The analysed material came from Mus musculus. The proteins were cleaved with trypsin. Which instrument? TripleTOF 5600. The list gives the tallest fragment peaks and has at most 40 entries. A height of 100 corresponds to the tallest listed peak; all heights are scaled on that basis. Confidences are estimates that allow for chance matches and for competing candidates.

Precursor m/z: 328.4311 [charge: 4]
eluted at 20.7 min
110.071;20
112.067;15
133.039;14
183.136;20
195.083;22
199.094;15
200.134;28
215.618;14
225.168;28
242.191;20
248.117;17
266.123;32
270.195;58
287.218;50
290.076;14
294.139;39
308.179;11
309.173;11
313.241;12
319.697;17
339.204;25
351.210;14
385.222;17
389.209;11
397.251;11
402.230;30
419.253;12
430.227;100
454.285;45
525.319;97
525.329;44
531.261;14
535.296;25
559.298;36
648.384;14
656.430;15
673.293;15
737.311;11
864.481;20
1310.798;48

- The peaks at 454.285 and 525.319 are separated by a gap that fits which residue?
  Measured gap 71.034 versus residue mass 71.037: a match to alanine (A).

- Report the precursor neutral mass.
  A neutral mass of 1309.695 Da follows from (m/z − 1.00728) × 4.

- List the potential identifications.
  RLC[Carbamidomethyl]ENIAGHLK
Match confidence: 0.99
Also possible: none

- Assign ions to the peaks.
  110.071 -> immonium H, 215.618 -> b3²⁺, 270.195 -> b2, 402.230 -> a3, 430.227 -> b3, 454.285 -> y4, 525.319 -> y5

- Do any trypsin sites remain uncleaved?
  The count is 1, after R1.

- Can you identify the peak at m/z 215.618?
  That peak, m/z 215.618, is b3²⁺: the first 3 residues (RLC), charge 2+.

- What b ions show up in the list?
  b2 and b3.